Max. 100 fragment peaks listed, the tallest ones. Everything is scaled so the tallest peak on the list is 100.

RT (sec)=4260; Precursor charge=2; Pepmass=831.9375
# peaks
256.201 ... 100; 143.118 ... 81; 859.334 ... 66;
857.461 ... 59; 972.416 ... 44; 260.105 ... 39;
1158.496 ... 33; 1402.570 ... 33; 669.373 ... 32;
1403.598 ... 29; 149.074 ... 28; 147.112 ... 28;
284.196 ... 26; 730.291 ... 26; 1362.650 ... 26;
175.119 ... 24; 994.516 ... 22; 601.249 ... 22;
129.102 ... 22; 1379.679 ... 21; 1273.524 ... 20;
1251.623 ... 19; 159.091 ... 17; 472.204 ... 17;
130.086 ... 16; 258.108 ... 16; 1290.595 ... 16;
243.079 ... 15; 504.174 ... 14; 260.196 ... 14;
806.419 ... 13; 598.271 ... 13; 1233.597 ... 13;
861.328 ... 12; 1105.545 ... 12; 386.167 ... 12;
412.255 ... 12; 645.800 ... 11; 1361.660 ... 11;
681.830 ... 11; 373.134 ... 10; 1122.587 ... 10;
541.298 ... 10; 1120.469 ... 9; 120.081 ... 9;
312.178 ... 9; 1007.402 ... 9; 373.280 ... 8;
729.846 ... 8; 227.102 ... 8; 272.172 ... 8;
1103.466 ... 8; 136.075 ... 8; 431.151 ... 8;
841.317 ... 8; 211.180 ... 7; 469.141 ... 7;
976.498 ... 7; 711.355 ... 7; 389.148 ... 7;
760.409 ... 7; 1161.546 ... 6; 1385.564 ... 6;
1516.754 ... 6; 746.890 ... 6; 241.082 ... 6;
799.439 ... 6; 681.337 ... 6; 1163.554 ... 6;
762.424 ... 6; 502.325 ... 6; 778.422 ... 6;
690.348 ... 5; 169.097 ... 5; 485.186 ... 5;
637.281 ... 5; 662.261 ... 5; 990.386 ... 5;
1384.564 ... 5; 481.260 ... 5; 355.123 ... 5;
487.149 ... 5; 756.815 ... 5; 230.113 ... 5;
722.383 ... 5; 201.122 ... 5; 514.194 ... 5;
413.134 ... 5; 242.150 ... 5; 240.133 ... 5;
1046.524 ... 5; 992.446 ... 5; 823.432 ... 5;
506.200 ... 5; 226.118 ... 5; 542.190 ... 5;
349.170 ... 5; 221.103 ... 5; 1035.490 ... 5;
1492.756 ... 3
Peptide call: (cam)-LIQEQHPEEELIK
Probability correct: 80%
Observed mass: 1661.860 Da
Annotation:
m/z 129.102: y1-H2O
m/z 130.086: y1-NH3
m/z 143.118: a1
m/z 147.112: y1
m/z 227.102: int(PE)
m/z 230.113: int(QE-CO)
m/z 242.150: int(IQ)
m/z 256.201: a2
m/z 258.108: int(QE)
m/z 260.196: y2
m/z 284.196: b2
m/z 373.280: y3
m/z 386.167: int(QEQ)
m/z 412.255: b3
m/z 485.186: int(PEEE)
m/z 502.325: y4
m/z 541.298: b4
m/z 598.271: int(PEEEL)
m/z 637.281: b10-NH3^2+
m/z 645.800: b10^2+
m/z 681.337: y11-H2O^2+
m/z 681.830: y11-NH3^2+
m/z 690.348: y11^2+
m/z 711.355: int(PEEELI)
m/z 746.890: y12^2+
m/z 760.409: y6
m/z 778.422: a6
m/z 806.419: b6
m/z 823.432: p-NH3^2+
m/z 857.461: y7
m/z 976.498: y8-H2O
m/z 994.516: y8
m/z 1105.545: y9-NH3
m/z 1122.587: y9
m/z 1161.546: b9
m/z 1233.597: y10-H2O
m/z 1251.623: y10
m/z 1290.595: b10
m/z 1361.660: y11-H2O
m/z 1362.650: y11-NH3
m/z 1379.679: y11
m/z 1492.756: y12
m/z 1516.754: b12

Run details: The sample was taken from Mus musculus. Recorded for this sample: genotype: wild type. The protease used was trypsin. Mass spectrometer: Q Exactive Plus. Fragmentation method: HCD.